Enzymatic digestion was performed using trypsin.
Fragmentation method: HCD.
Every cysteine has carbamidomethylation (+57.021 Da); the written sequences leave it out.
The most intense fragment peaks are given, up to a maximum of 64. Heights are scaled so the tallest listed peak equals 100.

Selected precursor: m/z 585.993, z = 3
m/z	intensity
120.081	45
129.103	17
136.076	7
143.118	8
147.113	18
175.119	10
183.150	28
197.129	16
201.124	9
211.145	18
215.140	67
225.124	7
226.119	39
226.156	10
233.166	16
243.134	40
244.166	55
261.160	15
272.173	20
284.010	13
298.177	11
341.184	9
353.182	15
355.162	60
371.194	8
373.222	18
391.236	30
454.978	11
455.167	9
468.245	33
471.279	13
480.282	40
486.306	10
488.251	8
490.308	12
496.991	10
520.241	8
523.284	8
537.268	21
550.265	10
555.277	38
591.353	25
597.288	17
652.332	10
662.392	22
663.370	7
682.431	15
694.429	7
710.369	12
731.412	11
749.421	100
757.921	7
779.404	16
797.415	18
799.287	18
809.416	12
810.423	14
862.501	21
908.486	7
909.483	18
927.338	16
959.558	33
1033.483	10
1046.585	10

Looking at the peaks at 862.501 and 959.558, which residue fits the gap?
The separation is 97.057, consistent with proline (P) at residue mass 97.053.

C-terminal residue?
K, lysine.

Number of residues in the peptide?
The peptide is 16 residues long.

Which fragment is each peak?
y1 at 147.11, y2 at 244.17, y3 at 391.24, y4 at 490.31, y5 at 591.35, y6 at 662.39, y7 at 749.42, y8 at 862.50, y9 at 959.56, y9 2+ at 480.28, y10 at 1046.59, b2 at 243.13, b4 at 468.25, b5 at 597.29, b6 at 710.37, b7 at 797.42, y1-H2O at 129.10, y2-H2O at 226.16, y3-H2O at 373.22, y7-H2O at 731.41, y9-H2O 2+ at 471.28, b2-H2O at 225.12, b7-H2O at 779.40, a2 at 215.14, int(PL-CO) at 183.15, int(LS) at 201.12, int(PL) at 211.15, int(PQ) at 226.12, int(LSP) at 298.18, int(QEL-H2O) at 353.18, int(EPQ) at 355.16, int(QEL) at 371.19, int(PQELS) at 555.28, int(PQELSP) at 652.33, imm(F) at 120.08

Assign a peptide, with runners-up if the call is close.
1. LEPQELSPLSATVFPK: 99%

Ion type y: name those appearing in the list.
y1, y2, y3, y4, y5, y6, y7, y8, y9 and y10.